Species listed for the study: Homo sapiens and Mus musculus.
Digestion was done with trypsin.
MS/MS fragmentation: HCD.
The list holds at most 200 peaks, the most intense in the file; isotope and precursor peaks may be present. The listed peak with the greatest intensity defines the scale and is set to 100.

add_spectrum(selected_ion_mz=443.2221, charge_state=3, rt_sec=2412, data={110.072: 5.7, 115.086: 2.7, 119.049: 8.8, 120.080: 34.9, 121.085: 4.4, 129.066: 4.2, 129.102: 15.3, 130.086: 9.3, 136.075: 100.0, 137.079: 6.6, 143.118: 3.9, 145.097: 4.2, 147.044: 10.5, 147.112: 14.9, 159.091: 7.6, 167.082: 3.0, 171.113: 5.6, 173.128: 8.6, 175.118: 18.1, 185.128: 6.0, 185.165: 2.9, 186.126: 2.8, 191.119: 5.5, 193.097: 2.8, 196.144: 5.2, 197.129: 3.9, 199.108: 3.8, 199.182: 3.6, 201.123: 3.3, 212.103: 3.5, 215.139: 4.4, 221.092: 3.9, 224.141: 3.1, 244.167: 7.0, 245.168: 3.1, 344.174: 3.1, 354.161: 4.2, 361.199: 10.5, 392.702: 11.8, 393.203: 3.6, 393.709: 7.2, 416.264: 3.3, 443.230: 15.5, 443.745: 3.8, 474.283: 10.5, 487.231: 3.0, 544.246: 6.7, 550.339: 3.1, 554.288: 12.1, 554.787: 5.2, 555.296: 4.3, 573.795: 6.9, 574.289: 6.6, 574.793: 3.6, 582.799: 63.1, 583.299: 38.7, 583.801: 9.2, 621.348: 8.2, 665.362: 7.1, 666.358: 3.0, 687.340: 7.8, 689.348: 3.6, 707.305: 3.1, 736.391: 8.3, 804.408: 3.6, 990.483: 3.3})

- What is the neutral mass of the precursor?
  From (m/z − 1.00728) × 3 we get 1326.644 Da.

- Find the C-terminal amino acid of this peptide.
  Arginine, symbol R.

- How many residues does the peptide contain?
  Peptide length = 10 residues.

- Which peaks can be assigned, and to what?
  {"175.118": "y_1 +R", "361.199": "y_2 +W", "474.283": "y_3 +L", "621.348": "y_4 +F", "736.391": "y_5 +D", "554.288": "y_8^2 +SRQ", "582.799": "y_9^2 +G", "221.092": "b_2 +YG", "707.305": "b_6", "354.161": "b_6^2", "344.174": "y_2-NH3", "573.795": "y_9-H2O^2", "574.289": "y_9-NH3^2", "193.097": "a_2", "120.080": "immonium F", "136.075": "immonium Y", "159.091": "immonium W", "121.085": "immonium F+i", "137.079": "immonium Y+i", "554.787": "y_8^2+i", "574.793": "y_9-NH3^2+i", "583.299": "y_9^2+i", "583.801": "y_9^2+2i"}

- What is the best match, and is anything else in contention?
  {"YGSRQDFLWR": "99%"}

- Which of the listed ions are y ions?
  y1, y2, y3, y4, y5, y8 and y9.

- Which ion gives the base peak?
  At m/z 136.075: immonium Y, corresponding to the immonium ion of tyrosine.

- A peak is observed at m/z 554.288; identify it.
  Peak at m/z 554.288, assigned y_8^2: the last 8 residues (SRQDFLWR), charge 2+.

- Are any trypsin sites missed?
  Missed cleavage count: 1; located after R4.